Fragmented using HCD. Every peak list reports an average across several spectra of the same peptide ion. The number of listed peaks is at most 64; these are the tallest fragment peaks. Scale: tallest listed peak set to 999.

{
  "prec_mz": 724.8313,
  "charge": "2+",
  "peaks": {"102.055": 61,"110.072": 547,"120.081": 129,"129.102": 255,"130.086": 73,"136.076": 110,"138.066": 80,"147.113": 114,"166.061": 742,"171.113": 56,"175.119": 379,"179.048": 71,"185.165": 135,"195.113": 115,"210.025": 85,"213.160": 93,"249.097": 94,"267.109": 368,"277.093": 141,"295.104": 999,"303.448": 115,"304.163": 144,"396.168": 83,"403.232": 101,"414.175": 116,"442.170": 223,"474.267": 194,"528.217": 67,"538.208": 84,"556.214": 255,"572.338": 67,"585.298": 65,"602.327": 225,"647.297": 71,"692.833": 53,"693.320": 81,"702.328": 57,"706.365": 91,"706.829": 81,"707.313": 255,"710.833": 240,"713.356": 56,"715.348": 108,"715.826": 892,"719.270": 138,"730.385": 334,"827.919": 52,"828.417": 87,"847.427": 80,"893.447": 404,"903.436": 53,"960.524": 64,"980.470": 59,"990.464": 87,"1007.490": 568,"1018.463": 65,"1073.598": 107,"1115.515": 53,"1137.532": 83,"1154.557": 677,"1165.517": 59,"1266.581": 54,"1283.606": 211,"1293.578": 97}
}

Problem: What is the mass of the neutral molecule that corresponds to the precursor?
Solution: With 1.00728 as the proton mass, (m/z − 1.00728) × 2 = 1447.648 Da.

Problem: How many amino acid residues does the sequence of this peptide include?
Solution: Number of residues: 11.

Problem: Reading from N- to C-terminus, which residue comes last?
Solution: Arginine, written R.

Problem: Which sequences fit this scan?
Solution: {"(fo)-HEFNYQQAVER": "99%"}

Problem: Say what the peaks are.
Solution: 102.06 is imm. E; 110.07 is imm. H; 120.08 is imm. F; 136.08 is imm. Y; 138.07 is a1; 166.06 is b1; 171.11 is internal AV; 175.12 is y1; 267.11 is a2; 277.09 is b2-H2O; 295.10 is b2; 304.16 is y2; 403.23 is y3; 414.18 is a3; 442.17 is b3; 474.27 is y4; 528.22 is a4; 538.21 is b4-H2O; 556.21 is b4; 585.30 is y5-NH3; 602.33 is y5; 713.36 is y6-NH3; 715.83 is precursor-H2O++; 730.39 is y6; 893.45 is y7; 990.46 is y8-NH3; 1007.49 is y8; 1137.53 is y9-NH3; 1154.56 is y9; 1266.58 is y10-NH3; 1283.61 is y10